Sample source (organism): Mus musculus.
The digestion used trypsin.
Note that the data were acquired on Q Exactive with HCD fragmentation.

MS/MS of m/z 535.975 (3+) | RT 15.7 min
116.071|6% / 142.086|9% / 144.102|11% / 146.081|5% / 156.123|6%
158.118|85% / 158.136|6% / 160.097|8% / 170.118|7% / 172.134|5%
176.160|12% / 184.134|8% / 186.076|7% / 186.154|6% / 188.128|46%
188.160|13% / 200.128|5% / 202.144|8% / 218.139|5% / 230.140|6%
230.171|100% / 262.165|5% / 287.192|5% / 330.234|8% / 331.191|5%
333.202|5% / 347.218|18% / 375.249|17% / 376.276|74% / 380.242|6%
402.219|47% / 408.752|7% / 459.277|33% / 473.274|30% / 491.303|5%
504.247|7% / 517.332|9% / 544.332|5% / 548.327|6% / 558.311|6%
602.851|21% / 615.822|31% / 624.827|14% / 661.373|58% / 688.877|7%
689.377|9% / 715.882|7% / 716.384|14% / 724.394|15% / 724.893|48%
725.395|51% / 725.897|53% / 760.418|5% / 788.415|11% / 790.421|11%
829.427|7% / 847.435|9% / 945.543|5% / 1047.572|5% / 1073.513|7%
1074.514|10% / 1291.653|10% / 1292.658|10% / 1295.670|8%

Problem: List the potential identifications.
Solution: [+229.1629]-GDK[+229.1629]GEP[+15.9949]GDK[+229.1629]
Probability correct: 90%
Other contenders: none found

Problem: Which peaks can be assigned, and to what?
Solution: 230.171 (tag ion), 287.192 (b1), 331.191 (y4++), 376.276 (y1), 380.242 (b3++), 402.219 (b2), 408.752 (b4++), 473.274 (b5++), 491.303 (y2), 544.332 (internal K[+229.1629]GE), 548.327 (y3), 558.311 (b7++), 602.851 (y7++), 615.822 (b8++), 661.373 (y4), 790.421 (y5), 829.427 (y6-H2O), 847.435 (y6), 945.543 (b5)

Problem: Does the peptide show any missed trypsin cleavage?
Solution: 1, located after K3.

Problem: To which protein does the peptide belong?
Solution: Collagen alpha-2(I) chain (Col1a2, Q01149), residues 1012 to 1020.

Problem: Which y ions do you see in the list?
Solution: y1, y2, y3, y4, y5, y6 and y7.